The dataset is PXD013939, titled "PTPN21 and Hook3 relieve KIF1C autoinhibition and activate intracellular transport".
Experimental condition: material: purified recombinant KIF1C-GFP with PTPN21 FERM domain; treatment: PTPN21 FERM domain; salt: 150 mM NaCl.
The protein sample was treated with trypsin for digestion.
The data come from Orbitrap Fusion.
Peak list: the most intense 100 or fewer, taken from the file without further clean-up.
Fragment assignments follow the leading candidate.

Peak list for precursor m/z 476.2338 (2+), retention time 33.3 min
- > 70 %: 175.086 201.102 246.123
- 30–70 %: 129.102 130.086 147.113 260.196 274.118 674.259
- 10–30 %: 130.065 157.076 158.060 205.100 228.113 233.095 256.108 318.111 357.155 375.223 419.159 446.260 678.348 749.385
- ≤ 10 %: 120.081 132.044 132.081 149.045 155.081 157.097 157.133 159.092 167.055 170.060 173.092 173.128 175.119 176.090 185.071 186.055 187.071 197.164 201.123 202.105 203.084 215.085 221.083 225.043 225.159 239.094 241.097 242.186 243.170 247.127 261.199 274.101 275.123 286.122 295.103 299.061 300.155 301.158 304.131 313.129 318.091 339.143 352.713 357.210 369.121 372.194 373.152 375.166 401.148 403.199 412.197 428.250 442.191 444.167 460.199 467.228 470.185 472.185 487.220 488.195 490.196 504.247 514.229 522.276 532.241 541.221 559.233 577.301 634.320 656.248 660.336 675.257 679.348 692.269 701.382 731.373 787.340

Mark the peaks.
mz,ion
129.102,y1-H2O
130.086,y1-NH3
147.113,y1
155.081,int AT-H2O
159.092,immonium W
173.092,int AT
175.086,a1
176.090,a1 isotope
187.071,int AD
203.084,int MA
205.100,int TM-CO
215.085,int TM-H2O
233.095,int TM
242.186,y2-H2O
243.170,y2-NH3
246.123,a2
247.127,a2 isotope
256.108,b2-H2O
260.196,y2
261.199,y2 isotope
274.118,b2
275.123,b2 isotope
286.122,int ATM-H2O
300.155,int ADL
304.131,int ATM
318.111,int MAD
357.155,b3-H2O
357.210,y3-H2O
375.166,b3
375.223,y3
419.159,int TMAD
428.250,y4-H2O
446.260,y4
467.228,parent-H2O++
488.195,b4-H2O
559.233,b5-H2O
577.301,y5
660.336,y6-H2O
674.259,b6-H2O
675.257,b6-H2O isotope
678.348,y6
679.348,y6 isotope
692.269,b6
731.373,y7-H2O
749.385,y7
787.340,b7-H2O

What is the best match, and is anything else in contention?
{"W(+15.99)ATMADLK": "90%"}

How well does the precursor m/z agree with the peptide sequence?
The m/z should be 476.2339 in theory, so the error is -0.1 ppm.

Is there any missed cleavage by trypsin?
It has none.